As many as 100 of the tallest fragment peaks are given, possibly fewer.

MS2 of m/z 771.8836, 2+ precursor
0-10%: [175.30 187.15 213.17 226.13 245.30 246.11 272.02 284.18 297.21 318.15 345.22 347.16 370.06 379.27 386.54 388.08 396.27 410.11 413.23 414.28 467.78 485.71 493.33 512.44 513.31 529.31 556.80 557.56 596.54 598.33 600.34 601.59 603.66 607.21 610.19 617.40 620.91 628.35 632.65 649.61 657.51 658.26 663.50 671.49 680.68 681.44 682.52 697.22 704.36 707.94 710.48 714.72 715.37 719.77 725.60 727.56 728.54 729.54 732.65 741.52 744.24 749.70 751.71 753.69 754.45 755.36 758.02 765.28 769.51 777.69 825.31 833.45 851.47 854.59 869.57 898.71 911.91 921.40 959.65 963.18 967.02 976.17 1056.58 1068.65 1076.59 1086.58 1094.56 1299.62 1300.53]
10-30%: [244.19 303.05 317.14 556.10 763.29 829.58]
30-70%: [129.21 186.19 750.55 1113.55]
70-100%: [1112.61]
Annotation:
mz,ion
129.21,y1-H2O
226.13,y2-H2O
244.19,y2
303.05,b3
345.22,y3
413.23,b4-H2O
620.91,y13^2
697.22,b7-NH3
829.58,y9
1112.61,y12
1113.55,y12 13C
1299.62,b14
1300.53,b14 13C
First choice: [Carbamyl]-AMGKPGEPSAAASTPK
Conf.: fairly confident
Other possibilities: nothing close
Modifications: carbamylation on the N-terminus
Molecular formula: C64H107N19O23S
Error: +1.2 ppm
Share of listed intensity explained: 38%
From protein: Translation initiation factor 2 (TK0001_5588, A0A2N9AXV3)
Residues: 54-69
Taxon: Methylorubrum extorquens
Precursor neutral mass: 1541.753 Da
Order not fixed by the main ion series: A1-G3, P5-E7, P8-S13, P15-K16

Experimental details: Sample origin: Methylorubrum extorquens PA1. Sample details: strain: PA1; material: bacterial cells. Digestion was done with trypsin. Spectra were recorded on Orbitrap Fusion using HCD fragmentation. Fragment m/z values are accurate only to about 0.5.